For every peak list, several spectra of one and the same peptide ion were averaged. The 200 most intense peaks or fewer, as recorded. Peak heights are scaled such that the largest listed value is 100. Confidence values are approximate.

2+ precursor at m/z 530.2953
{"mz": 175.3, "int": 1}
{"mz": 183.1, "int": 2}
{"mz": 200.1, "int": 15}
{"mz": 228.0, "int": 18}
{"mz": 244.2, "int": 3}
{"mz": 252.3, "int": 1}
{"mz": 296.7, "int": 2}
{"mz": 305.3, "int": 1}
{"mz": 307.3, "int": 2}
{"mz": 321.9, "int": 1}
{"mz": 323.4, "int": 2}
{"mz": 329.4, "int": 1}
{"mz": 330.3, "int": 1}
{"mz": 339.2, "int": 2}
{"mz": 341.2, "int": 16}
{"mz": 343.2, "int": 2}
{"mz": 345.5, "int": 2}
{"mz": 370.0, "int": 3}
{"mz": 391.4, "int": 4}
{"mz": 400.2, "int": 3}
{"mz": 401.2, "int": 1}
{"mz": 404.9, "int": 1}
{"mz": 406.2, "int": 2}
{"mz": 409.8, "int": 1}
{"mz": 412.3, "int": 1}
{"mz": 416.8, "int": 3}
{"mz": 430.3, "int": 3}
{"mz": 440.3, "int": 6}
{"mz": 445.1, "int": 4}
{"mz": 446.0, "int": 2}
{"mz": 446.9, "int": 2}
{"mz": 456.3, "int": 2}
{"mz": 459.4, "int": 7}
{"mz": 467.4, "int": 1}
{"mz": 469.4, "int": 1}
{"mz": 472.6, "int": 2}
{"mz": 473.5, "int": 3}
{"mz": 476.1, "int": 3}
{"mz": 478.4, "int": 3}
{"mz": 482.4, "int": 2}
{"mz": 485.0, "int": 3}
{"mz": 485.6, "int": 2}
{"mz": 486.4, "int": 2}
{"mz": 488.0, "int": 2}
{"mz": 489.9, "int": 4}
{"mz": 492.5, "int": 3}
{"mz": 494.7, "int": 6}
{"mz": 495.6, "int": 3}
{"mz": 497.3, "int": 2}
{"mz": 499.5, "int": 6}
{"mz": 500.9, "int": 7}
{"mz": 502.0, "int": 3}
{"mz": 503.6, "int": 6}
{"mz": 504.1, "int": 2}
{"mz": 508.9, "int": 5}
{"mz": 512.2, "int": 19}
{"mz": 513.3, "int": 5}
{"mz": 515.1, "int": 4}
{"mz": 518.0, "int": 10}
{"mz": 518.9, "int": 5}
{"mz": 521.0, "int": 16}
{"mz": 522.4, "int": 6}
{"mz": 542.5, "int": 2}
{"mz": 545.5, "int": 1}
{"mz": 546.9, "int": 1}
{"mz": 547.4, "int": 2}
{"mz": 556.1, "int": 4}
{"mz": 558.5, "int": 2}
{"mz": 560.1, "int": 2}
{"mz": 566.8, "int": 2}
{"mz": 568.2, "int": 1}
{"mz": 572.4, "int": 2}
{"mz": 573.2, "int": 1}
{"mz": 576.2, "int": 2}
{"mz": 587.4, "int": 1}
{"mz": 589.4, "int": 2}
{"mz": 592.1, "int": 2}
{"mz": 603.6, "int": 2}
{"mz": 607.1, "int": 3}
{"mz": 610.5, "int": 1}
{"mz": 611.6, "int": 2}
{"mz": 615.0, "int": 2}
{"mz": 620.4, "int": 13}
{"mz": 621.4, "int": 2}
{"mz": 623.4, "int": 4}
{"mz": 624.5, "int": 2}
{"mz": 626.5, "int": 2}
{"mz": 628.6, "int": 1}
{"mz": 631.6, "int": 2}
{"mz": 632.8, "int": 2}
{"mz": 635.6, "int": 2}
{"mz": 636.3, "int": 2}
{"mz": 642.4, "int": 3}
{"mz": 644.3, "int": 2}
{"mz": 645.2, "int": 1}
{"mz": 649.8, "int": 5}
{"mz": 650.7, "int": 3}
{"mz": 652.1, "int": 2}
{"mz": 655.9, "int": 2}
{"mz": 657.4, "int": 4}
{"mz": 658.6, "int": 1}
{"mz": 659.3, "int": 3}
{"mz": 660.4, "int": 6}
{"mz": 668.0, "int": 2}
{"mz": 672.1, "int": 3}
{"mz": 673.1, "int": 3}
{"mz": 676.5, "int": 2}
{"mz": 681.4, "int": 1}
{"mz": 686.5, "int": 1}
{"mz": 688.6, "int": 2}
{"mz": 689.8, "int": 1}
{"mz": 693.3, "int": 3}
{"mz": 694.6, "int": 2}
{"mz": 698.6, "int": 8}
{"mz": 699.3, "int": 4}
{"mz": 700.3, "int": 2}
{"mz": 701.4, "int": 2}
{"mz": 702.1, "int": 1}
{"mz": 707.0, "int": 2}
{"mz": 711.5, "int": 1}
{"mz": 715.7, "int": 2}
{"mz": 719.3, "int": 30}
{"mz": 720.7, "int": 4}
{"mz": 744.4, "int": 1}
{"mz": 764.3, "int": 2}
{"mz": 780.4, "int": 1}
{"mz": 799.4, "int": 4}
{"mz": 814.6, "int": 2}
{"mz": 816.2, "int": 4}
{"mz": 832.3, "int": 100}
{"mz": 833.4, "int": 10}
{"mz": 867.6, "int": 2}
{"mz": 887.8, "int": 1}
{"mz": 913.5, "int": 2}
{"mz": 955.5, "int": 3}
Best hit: NILVNDFPK (99%)
Elemental formula: C49H78N12O14
Bond coverage: 4 of 8
Source protein: Damage-control phosphatase SPCC1393.13 (SPCC1393.13, O94725)
Protein positions: 226-234
Taxon: Schizosaccharomyces pombe
Peaks accounted for: a2 = 200.1, b2 = 228.0, y2 = 244.2, b3 = 341.2, b4 = 440.3, parent-H2O(2+) = 521.0, y5 = 620.4, y5 13C = 621.4, y6-H2O = 701.4, y6 = 719.3, b7-NH3 = 799.4, y7 = 832.3, y7 13C = 833.4

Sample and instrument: The sample derives from Schizosaccharomyces pombe. The technique used to fragment the peptides was CID. MS2 resolution: low (0.5 m/z tolerance).